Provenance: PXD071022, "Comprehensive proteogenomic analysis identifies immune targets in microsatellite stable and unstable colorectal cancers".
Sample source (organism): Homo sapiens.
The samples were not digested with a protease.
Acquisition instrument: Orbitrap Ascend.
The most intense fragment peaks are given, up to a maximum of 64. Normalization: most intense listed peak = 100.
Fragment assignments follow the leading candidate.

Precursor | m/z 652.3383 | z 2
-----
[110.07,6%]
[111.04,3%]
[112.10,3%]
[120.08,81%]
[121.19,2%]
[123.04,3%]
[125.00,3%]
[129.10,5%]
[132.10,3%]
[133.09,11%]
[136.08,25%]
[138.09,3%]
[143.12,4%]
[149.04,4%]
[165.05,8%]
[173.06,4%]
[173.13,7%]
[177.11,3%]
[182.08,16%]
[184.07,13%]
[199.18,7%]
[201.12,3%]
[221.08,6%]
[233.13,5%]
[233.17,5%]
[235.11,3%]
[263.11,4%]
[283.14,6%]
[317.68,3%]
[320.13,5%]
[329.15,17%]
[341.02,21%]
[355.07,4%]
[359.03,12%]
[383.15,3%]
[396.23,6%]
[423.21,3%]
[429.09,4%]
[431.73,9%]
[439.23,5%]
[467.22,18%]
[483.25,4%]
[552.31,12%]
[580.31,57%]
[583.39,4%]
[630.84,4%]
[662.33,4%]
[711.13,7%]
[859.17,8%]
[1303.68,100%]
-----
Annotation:
m/z 182.08: y1
m/z 329.15: y2
m/z 201.12: b2
m/z 467.22: b4
m/z 580.31: b5
m/z 431.73: b8^2
m/z 423.21: b8-NH3^2
m/z 173.13: a2
m/z 439.23: a4
m/z 552.31: a5
m/z 283.14: int PAN
m/z 396.23: int LPAN
m/z 110.07: Imm-H
m/z 120.08: Imm-F
m/z 136.08: Imm-Y
Peptide matches:
* SLEHLPANLFY | 0.99
Modifications: none | Calculated monoisotopic mass: 1302.6608 Da | Mass error: +0.9 ppm | Backbone bonds with an ion: 6 of 10 | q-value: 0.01 | Protein: PH domain leucine-rich repeat-containing protein phosphatase 1 (PHLPP1, O60346) | Neutral mass: 1302.662 Da | Residues the ladder does not order: S1-L2, E3-H4, P6-N8